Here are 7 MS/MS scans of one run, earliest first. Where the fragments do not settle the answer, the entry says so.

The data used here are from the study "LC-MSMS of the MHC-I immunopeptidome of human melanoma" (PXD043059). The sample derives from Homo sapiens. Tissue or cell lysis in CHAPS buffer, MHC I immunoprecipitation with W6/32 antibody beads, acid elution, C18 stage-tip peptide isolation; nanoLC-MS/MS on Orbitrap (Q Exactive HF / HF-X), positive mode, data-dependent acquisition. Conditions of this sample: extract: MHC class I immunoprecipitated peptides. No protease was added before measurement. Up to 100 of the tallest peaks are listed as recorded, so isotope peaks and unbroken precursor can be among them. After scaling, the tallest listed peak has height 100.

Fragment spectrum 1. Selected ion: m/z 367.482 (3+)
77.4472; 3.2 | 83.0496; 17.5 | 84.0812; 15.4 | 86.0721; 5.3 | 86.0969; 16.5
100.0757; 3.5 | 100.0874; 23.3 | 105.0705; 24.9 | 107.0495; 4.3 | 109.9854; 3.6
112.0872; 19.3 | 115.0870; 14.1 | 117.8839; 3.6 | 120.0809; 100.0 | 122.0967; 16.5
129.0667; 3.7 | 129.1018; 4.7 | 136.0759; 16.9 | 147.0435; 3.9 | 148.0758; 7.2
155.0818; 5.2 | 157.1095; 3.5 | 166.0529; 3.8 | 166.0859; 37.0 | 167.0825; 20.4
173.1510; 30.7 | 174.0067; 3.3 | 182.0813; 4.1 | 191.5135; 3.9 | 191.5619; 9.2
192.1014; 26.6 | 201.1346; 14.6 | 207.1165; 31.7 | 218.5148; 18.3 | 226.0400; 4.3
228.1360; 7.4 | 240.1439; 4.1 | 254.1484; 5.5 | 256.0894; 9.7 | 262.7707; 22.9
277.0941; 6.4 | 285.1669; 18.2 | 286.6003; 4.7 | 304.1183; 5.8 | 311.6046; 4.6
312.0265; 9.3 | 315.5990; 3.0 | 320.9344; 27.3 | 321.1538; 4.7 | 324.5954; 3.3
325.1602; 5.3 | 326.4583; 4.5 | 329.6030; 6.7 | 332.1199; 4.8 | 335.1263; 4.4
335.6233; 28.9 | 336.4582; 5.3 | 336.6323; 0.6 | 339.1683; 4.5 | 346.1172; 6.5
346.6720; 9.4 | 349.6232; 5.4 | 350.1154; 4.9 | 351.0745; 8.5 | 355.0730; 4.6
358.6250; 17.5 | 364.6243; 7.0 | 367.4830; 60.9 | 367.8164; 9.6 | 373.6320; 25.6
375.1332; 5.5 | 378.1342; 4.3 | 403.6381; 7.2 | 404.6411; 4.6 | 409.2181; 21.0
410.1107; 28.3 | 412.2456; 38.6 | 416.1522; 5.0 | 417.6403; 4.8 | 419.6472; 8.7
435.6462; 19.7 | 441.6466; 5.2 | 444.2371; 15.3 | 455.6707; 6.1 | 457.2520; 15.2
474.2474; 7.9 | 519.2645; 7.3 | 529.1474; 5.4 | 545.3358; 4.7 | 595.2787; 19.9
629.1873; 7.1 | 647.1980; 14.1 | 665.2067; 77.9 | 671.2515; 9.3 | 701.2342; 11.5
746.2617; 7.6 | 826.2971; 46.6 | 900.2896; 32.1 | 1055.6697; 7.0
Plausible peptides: unassigned
Neutral mass: 1099.424 Da

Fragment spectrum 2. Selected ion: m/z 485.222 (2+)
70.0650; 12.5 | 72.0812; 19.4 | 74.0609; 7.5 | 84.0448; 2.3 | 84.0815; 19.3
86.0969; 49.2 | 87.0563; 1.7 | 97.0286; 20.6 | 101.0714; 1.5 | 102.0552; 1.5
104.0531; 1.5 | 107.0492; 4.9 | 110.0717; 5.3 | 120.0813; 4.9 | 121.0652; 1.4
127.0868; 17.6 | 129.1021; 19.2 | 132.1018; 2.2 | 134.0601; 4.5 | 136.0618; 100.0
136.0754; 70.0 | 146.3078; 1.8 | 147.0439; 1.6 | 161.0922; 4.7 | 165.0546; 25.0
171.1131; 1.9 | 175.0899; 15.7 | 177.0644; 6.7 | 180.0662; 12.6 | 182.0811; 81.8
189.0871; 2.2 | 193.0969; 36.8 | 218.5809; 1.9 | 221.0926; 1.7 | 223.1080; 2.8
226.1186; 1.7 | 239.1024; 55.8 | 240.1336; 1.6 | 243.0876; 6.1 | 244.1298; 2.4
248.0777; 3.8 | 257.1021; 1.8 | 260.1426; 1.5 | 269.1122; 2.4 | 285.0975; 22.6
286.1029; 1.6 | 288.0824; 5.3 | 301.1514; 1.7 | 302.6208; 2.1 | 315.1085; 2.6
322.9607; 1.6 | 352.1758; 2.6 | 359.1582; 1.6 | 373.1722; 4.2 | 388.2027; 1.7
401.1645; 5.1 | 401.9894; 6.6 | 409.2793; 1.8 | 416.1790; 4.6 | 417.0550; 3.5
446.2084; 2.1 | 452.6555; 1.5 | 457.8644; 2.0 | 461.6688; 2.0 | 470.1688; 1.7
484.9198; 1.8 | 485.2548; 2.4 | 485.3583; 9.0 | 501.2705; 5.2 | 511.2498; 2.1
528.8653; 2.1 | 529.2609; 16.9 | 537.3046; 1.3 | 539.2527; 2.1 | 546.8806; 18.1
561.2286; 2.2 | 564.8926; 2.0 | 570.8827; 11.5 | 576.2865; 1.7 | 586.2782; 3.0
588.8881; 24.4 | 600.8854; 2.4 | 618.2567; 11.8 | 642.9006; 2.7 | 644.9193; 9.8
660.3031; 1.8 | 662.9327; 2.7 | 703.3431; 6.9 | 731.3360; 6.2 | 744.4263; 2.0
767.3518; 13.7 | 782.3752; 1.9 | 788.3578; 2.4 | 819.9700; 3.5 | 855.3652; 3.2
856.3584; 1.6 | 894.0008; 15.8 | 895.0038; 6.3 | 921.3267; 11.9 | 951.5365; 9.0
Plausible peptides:
1. AMKDDGIGY | 95%
Molecular formula: C41H64N10O15S | Explained intensity: 38% | Backbone bonds with an ion: 6 of 8 | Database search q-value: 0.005 | Source protein: Transcriptional regulator Kaiso (ZBTB33, Q86T24) | Species: Homo sapiens | Neutral mass: 968.429 Da
Fragment annotation:
| m/z | ion |
|---|---|
| 182.08 | y1 +Y |
| 239.10 | y2 +G |
| 767.35 | y7 |
| 446.21 | b4 |
| 561.23 | b5 +D |
| 618.26 | b6 +G |
| 731.34 | b7 +I |
| 788.36 | b8 +G |
| 221.09 | y2-H2O |
| 175.09 | a2 |
| 703.34 | a7 |
| 288.08 | internal DDG |
| 359.16 | internal KDD |
| 401.16 | internal DDGI |
| 416.18 | internal KDDG |
| 84.08 | imm(K-NH3) |
| 86.10 | imm(L/I) |
| 104.05 | imm(M) |
| 136.08 | imm(Y) |

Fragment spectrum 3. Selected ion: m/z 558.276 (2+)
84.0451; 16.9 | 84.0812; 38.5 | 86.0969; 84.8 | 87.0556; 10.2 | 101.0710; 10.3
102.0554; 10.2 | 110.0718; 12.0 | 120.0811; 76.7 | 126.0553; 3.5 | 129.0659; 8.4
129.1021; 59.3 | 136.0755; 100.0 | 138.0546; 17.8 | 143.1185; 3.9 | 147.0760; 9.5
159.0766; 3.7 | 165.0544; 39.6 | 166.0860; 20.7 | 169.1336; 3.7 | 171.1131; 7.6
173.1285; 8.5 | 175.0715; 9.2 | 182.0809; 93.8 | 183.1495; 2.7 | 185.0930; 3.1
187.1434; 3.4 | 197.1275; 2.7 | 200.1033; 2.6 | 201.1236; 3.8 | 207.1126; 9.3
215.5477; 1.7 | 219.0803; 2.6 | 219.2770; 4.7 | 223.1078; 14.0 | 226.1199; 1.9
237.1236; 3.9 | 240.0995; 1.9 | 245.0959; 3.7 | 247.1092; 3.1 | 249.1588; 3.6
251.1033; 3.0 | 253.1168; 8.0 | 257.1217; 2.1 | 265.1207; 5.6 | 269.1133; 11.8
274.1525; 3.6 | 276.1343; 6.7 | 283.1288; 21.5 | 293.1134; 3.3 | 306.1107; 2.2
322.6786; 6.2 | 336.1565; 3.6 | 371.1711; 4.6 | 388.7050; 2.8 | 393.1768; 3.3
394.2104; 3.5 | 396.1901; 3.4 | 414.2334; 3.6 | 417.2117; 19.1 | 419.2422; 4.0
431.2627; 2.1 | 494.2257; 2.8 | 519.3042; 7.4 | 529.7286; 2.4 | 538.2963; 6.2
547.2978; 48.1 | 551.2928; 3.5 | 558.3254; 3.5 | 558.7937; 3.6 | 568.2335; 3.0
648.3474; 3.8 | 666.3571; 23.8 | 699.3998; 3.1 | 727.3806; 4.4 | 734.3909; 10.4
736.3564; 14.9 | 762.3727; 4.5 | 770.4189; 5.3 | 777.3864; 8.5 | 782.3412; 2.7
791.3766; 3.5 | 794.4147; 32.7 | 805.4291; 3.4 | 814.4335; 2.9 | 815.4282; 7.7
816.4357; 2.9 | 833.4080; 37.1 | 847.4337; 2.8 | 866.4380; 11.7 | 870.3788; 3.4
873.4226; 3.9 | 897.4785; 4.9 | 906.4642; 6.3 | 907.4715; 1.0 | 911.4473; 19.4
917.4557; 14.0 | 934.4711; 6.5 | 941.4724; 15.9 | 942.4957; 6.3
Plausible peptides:
1. SSFQQRLSY | 90%
Molecular formula: C49H74N14O16 | Explained intensity: 47% | Backbone bonds with an ion: 6 of 8 | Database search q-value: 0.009 | Neutral mass: 1114.537 Da
Fragment annotation:
| m/z | ion |
|---|---|
| 182.08 | y1 +Y |
| 269.11 | y2 +S |
| 538.30 | y4 +RL |
| 666.36 | y5 +Q |
| 794.41 | y6 +Q |
| 941.47 | y7 +F |
| 175.07 | b2 +SS |
| 847.43 | b7 |
| 934.47 | b8 +S |
| 251.10 | y2-H2O |
| 648.35 | y5-H2O |
| 777.39 | y6-NH3 |
| 388.71 | y6-H2O²⁺ |
| 917.46 | b8-NH3 |
| 147.08 | a2 |
| 173.13 | internal LS-CO |
| 201.12 | internal LS |
| 257.12 | internal QQ |
| 276.13 | internal FQ |
| 84.05 | imm(Q-NH3) |
| 86.10 | imm(L/I) |
| 101.07 | imm(Q) |
| 120.08 | imm(F) |
| 136.08 | imm(Y) |

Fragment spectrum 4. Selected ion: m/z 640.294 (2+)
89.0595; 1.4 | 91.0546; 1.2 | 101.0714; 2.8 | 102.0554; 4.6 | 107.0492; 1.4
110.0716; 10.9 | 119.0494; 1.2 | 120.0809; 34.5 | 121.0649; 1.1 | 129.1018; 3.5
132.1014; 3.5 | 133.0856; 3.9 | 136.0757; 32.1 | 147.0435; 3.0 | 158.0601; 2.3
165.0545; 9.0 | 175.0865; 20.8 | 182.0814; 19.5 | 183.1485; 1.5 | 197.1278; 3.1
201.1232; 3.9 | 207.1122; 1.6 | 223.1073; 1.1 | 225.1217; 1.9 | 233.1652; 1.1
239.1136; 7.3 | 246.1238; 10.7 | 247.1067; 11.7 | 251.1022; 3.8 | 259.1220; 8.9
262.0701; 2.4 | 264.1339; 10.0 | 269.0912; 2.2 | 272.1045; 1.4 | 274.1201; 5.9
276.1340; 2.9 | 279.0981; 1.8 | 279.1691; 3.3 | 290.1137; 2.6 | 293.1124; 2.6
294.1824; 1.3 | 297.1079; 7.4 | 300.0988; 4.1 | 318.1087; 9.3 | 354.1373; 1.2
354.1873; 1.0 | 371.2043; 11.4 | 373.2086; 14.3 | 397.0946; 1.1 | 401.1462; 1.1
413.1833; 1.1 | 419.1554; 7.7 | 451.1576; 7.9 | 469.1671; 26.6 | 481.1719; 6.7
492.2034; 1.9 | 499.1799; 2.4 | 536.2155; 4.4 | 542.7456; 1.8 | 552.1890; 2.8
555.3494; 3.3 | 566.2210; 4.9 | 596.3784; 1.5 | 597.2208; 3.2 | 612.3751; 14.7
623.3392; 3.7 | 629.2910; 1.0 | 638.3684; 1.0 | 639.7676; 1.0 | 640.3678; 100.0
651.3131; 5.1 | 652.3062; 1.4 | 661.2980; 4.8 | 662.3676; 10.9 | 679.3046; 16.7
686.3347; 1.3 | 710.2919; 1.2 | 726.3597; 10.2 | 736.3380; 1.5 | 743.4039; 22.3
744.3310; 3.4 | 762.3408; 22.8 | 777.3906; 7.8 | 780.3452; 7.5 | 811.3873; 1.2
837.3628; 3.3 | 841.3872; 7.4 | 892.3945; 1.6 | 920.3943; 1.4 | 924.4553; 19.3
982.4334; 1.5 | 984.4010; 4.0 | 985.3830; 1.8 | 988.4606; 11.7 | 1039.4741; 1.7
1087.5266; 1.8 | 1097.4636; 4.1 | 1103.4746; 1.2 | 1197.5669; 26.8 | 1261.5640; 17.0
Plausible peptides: unknown
Neutral mass: 1278.573 Da

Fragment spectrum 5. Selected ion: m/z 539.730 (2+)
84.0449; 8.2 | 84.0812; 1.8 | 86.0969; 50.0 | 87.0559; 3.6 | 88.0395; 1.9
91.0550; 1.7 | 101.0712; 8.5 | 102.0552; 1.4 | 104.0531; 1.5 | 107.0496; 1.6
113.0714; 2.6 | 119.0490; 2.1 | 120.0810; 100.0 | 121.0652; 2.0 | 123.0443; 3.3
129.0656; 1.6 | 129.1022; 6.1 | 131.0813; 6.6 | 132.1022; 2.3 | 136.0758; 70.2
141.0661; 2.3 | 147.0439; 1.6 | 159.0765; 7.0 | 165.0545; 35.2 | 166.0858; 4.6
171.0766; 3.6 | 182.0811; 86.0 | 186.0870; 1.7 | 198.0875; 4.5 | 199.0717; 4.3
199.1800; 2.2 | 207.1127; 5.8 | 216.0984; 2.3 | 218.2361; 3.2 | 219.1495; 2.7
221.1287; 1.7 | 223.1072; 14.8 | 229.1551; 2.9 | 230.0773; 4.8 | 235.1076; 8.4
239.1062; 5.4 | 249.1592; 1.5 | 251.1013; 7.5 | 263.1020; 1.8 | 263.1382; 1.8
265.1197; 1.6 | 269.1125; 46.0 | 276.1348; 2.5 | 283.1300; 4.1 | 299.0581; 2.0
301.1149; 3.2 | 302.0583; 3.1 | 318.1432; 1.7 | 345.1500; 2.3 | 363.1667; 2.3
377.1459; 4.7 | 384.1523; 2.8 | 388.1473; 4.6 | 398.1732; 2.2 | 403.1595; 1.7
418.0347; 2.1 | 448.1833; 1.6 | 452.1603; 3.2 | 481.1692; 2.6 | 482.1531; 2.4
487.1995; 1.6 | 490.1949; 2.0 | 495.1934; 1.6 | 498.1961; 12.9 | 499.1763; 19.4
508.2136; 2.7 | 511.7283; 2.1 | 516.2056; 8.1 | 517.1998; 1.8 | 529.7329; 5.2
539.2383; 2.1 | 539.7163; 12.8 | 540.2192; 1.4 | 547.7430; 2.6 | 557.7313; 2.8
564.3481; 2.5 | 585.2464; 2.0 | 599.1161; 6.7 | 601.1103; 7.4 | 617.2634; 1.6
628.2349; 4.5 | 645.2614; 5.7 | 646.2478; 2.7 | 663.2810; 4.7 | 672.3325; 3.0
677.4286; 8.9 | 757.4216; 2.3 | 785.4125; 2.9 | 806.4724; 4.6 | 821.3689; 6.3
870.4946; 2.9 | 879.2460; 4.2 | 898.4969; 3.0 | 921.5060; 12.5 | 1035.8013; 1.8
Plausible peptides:
1. QSANDFFSY | 95%
Molecular formula: C49H63N11O17 | Explained intensity: 58% | Backbone bonds with an ion: 5 of 8 | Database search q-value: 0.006 | Source protein: Nuclear pore complex protein Nup205 (NUP205, Q92621) | Species: Homo sapiens | Neutral mass: 1077.445 Da
Fragment annotation:
| m/z | ion |
|---|---|
| 182.08 | y1 +Y |
| 269.11 | y2 +S |
| 216.10 | b2 +QS |
| 516.21 | b5 +AND |
| 663.28 | b6 +F |
| 251.10 | y2-H2O |
| 398.17 | y3-H2O |
| 198.09 | b2-H2O |
| 199.07 | b2-NH3 |
| 384.15 | b4-NH3 |
| 498.20 | b5-H2O |
| 499.18 | b5-NH3 |
| 645.26 | b6-H2O |
| 646.25 | b6-NH3 |
| 101.07 | a1 |
| 186.09 | internal AN |
| 207.11 | internal FS-CO |
| 230.08 | internal ND |
| 235.11 | internal FS |
| 263.10 | internal DF |
| 301.11 | internal AND |
| 377.15 | internal NDF |
| 388.15 | internal SAND |
| 448.18 | internal ANDF |
| 84.04 | imm(Q-NH3) |
| 87.06 | imm(N) |
| 88.04 | imm(D) |
| 120.08 | imm(F) |
| 136.08 | imm(Y) |
Apparently also in the isolation window: GTDELRLLY (2+, m/z 540.29): b2 159.08, y4 564.35, b6 672.33, b7 785.41, y6 806.47, b8 898.50, y7 921.51

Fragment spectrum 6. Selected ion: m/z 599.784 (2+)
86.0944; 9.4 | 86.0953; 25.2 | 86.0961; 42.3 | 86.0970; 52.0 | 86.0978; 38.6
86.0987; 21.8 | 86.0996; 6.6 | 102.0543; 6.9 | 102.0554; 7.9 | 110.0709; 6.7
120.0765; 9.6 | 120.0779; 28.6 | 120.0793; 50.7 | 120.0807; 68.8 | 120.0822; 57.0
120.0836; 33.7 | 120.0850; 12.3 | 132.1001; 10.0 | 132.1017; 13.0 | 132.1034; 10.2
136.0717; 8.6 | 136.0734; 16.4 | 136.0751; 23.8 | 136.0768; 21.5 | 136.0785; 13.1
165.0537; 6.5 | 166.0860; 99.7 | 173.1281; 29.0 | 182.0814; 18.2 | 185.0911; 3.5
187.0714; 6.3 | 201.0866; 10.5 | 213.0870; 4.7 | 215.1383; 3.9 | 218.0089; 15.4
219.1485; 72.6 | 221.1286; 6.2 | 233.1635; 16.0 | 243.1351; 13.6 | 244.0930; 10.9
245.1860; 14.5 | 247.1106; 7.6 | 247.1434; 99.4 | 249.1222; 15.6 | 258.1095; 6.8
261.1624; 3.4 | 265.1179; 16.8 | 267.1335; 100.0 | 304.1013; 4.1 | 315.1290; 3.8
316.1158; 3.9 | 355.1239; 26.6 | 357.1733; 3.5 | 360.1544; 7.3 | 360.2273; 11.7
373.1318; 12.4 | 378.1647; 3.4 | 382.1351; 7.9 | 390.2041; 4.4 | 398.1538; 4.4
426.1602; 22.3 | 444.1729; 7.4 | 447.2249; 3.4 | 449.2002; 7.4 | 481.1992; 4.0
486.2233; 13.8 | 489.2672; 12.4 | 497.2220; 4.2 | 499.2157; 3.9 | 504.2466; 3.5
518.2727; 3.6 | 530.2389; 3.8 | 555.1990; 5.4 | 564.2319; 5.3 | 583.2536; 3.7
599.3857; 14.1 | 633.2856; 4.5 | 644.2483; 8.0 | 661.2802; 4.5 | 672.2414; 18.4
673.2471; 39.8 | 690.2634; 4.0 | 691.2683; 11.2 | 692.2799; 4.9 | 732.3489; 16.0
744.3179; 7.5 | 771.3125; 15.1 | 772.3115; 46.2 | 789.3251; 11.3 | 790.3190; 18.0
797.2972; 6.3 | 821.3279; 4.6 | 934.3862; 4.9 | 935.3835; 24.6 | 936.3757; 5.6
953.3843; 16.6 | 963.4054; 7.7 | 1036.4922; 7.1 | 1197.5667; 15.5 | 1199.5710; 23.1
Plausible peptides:
1. VFIEGADAETF | 95%
Molecular formula: C55H79N11O19 | Explained intensity: 36% | Backbone bonds with an ion: 6 of 10 | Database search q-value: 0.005 | Source protein: Bifunctional glutamate/proline--tRNA ligase (EPRS1, P07814) | Species: Homo sapiens | Neutral mass: 1197.553 Da
Fragment annotation:
| m/z | ion |
|---|---|
| 166.09 | y1 +F |
| 267.13 | y2 +T |
| 247.14 | b2 +VF |
| 360.23 | b3 +I |
| 489.27 | b4 +E |
| 732.35 | b7 +GAD |
| 249.12 | y2-H2O |
| 378.16 | y3-H2O |
| 449.20 | y4-H2O |
| 564.23 | y5-H2O |
| 821.33 | y8-H2O |
| 219.15 | a2 |
| 244.09 | internal GAD |
| 258.11 | internal EGA |
| 315.13 | internal GADA |
| 316.12 | internal DAE |
| 373.13 | internal EGAD |
| 390.20 | internal FIE |
| 447.22 | internal FIEG |
| 86.10 | imm(L/I) |
| 102.05 | imm(E) |
| 120.08 | imm(F) |

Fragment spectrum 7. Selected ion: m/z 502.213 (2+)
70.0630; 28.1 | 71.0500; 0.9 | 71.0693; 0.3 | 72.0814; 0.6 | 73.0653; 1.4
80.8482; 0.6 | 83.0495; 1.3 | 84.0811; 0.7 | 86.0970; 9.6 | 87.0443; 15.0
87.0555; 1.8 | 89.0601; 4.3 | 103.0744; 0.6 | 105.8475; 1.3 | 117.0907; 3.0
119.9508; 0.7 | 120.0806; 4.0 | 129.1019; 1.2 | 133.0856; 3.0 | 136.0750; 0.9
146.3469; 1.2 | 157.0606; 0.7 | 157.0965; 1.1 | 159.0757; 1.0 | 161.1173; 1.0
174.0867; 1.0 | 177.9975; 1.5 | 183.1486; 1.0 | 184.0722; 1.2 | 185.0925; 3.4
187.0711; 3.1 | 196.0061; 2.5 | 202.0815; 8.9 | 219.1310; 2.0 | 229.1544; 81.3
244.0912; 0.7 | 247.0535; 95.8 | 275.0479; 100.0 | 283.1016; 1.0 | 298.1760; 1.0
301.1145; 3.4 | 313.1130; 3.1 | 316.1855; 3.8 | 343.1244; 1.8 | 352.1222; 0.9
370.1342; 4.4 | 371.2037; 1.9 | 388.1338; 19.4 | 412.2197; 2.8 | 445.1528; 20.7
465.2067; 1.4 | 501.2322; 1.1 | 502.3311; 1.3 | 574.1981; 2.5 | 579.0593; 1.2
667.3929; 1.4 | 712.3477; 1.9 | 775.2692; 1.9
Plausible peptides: no reliable match
Neutral mass: 1002.411 Da